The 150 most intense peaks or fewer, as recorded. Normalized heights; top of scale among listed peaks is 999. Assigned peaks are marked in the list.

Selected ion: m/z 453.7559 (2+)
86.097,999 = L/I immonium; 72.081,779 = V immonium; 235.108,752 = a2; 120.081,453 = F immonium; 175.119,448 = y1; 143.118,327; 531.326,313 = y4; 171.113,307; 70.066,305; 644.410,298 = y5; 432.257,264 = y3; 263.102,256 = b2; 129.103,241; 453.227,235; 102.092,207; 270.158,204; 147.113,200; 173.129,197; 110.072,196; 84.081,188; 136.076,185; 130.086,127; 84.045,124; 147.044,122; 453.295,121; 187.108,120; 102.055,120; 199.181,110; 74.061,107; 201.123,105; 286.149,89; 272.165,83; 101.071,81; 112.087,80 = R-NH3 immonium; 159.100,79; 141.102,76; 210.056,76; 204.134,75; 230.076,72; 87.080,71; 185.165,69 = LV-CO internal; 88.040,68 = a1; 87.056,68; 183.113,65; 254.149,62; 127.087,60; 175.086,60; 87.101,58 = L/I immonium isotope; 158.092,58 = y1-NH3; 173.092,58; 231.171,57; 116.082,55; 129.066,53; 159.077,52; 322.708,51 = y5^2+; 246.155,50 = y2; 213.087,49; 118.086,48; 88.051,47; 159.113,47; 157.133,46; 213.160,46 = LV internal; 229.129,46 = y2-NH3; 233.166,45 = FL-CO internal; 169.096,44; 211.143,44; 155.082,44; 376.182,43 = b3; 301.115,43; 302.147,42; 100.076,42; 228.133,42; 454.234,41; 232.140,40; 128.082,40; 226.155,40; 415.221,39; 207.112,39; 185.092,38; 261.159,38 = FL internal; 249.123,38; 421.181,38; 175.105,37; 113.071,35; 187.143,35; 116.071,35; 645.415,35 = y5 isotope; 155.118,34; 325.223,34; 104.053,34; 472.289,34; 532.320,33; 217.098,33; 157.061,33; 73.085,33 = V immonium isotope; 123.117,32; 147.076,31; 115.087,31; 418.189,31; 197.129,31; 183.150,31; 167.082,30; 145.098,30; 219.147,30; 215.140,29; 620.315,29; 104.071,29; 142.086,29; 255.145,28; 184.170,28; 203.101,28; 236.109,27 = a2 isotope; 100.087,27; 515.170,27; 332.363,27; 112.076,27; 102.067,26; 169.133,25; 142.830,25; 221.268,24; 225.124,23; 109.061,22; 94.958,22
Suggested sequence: DFLVK(+58.01)AR
How sure: weak
Also possible: DFIERVK (very weak)
Another sequence also explains some of the peaks.

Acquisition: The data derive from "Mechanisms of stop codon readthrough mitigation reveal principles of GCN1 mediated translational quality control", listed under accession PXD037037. Species listed for the study: Caenorhabditis elegans and Homo sapiens. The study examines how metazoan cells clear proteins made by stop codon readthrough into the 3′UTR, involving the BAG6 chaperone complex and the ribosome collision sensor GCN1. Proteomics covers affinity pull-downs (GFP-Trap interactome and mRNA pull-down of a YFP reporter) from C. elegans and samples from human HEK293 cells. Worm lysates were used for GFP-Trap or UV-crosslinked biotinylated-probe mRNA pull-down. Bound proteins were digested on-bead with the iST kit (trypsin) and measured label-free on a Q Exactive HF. Enzymatic digestion was performed using trypsin. For these measurements the instrument was Q Exactive HF and fragmentation was done by HCD.